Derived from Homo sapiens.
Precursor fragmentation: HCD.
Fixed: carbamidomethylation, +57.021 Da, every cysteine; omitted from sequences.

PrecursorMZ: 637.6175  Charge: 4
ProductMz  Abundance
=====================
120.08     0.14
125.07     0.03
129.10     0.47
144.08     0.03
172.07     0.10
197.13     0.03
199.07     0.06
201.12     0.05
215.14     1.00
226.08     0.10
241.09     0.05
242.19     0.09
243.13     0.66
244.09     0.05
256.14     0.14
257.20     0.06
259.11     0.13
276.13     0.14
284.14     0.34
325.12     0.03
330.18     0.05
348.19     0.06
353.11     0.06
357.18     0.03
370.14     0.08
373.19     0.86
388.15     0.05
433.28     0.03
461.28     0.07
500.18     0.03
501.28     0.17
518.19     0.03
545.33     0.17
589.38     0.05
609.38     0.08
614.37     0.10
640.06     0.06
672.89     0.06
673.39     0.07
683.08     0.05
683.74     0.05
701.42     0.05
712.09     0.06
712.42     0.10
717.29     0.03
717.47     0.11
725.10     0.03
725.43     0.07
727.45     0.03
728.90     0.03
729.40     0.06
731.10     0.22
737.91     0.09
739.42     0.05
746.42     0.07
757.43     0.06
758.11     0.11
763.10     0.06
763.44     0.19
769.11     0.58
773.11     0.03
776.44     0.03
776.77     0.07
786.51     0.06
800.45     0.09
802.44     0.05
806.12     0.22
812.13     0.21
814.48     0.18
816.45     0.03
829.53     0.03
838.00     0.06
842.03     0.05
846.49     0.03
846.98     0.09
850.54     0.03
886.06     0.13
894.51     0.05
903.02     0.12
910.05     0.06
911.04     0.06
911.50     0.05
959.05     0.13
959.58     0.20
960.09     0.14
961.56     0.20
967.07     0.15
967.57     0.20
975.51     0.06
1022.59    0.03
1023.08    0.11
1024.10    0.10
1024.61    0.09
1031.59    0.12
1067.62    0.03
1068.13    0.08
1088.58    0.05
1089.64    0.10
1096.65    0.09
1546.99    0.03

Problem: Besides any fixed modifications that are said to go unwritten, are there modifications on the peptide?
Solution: None.

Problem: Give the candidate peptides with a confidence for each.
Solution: IENGSEFAQKLLKKFSLLKPWA
Assignment confidence: 99%

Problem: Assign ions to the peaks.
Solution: {"276.13": "y(2) +WA", "373.19": "y(3) +P", "501.28": "y(4) +K", "614.37": "y(5) +L", "727.45": "y(6) +L", "814.48": "y(7) +S", "961.56": "y(8) +F", "1089.64": "y(9) +K", "545.33": "y(9) 2+", "609.38": "y(10) 2+ +K", "786.51": "y(13) 2+ +KLL", "850.54": "y(14) 2+ +Q", "886.06": "y(15) 2+ +A", "640.06": "y(16) 3+ +F", "683.08": "y(17) 3+ +E", "1067.62": "y(18) 2+ +S", "712.09": "y(18) 3+", "731.10": "y(19) 3+ +G", "769.11": "y(20) 3+ +N", "812.13": "y(21) 3+ +E", "243.13": "b(2) +IE", "357.18": "b(3) +N", "1024.10": "b(18) 2+", "758.11": "b(20) 3+ +KP", "842.03": "y(14)-NH3 2+", "215.14": "a(2)", "144.08": "internal-NG-CO", "172.07": "internal-NG", "201.12": "internal-SL", "226.08": "internal-EN-H2O", "242.19": "internal-KL", "244.09": "internal-EN", "256.14": "internal-PW-CO", "257.20": "internal-KK", "284.14": "internal-PW", "330.18": "internal-FSL-H2O", "348.19": "internal-FSL", "388.15": "internal-ENGS", "461.28": "internal-FSLL", "120.08": "immonium F", "712.42": "y(18) 3+ iso1"}

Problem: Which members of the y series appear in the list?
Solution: y2, y3, y4, y5, y6, y7, y8, y9, y10, y13, y14, y15, y16, y17, y18, y19, y20 and y21.

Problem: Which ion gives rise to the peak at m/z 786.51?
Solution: Peak at m/z 786.51, assigned y(13) 2+: the last 13 residues (KLLKKFSLLKPWA), charge 2+.

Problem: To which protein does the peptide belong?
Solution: Extracellular glycoprotein lacritin (LACRT, Q9GZZ8), residues 117 to 138.